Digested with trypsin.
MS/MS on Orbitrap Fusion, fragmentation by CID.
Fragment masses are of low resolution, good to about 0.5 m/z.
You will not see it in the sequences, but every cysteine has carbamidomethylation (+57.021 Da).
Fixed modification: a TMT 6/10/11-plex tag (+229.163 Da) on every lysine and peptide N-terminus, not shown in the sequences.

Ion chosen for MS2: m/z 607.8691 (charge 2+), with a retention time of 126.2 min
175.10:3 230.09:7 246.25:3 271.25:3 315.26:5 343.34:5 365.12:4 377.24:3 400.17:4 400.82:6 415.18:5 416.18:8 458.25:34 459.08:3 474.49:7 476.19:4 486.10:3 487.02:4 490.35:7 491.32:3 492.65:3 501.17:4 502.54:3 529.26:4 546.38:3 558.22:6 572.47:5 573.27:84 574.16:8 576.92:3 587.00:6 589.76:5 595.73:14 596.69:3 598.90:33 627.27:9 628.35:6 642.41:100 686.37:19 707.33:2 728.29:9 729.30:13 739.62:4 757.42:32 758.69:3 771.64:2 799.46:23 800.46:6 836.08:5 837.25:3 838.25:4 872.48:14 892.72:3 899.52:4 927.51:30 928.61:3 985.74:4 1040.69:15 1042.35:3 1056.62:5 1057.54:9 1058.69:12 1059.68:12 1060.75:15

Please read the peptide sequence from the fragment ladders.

A neutral mass of 1213.724 Da follows from the precursor at m/z 607.8691 with charge 2+.

y ions read from the C-terminal end; the starting point is water plus a proton (19.018):
y1 175.10: +156.08 = R
y3 416.18: +241.08 = a gap consistent with L/I + Q
y4 529.26: +113.08 = L/I
y5 642.41: +113.15 = L/I
y6 757.42: +115.01 = D
y7 872.48: +115.06 = D
MH+ minus the last y ion: 342.25 = L/I with the terminal +229.16

From the N-terminus, the b series, with one proton (1.007) as its origin:
b1 343.34: +342.33 = L/I with the terminal +229.16
b2 458.25: +114.91 = D
b3 573.27: +115.02 = D
b4 686.37: +113.10 = L/I
b5 799.46: +113.09 = L/I
b6 927.51: +128.05 = Q
b7 1040.69: +113.18 = L/I
The last b ion falls 156.03 short of MH+ minus water, which corresponds to R

The peptide that matches is LDDLLQIR, with a calculated mass of 1213.723 Da. These steps cannot tell L from I.

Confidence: confident, 99%
Fragment ions: y1 = 175.10, y2-NH3 = 271.25, a1 = 315.26, b1 = 343.34, y3 = 416.18, b2 = 458.25, b2 isotope = 459.08, y4 = 529.26, b3 = 573.27, b3 isotope = 574.16, p-H2O++ = 598.90, y5 = 642.41, b4 = 686.37, y6 = 757.42, b5 = 799.46, b5 isotope = 800.46, y7 = 872.48, a6 = 899.52, b6 = 927.51, b6 isotope = 928.61, b7 = 1040.69